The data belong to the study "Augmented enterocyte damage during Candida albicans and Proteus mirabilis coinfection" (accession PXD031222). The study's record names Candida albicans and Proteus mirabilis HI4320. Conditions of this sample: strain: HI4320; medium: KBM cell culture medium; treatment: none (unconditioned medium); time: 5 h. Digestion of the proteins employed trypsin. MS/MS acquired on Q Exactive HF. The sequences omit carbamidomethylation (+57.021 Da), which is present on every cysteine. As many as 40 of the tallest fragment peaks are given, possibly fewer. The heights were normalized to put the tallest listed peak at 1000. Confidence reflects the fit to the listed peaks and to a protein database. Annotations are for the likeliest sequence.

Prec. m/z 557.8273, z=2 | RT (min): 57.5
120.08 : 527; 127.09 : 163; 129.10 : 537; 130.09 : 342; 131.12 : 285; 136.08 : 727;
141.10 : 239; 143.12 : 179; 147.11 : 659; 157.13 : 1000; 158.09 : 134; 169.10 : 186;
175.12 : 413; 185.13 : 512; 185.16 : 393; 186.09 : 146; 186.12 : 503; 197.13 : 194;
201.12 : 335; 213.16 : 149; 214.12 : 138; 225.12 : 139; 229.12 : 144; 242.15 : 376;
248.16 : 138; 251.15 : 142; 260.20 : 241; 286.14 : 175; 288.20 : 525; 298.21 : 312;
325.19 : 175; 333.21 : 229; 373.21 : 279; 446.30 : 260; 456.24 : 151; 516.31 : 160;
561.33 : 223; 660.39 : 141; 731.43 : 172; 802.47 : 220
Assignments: 147.11 -> y1 +K | 333.21 -> y3 +SV | 446.30 -> y4 +L | 561.33 -> y5 +D | 660.39 -> y6 +V | 731.43 -> y7 +A | 802.47 -> y8 +A | 185.13 -> b2 +AI | 129.10 -> y1-H2O | 130.09 -> y1-NH3 | 157.13 -> a2 | 242.15 -> internal-AAV | 286.14 -> internal-AVD
Proposed peptides:
* AIQAAVDLSVK	99%
Modified residues: none
Calculated mass: 1113.6394 Da
Precursor error: +0.6 ppm
Explained intensity: 41%
Cleavages seen: 8 of 10
Organism: Proteus mirabilis
Measured neutral mass: 1113.640 Da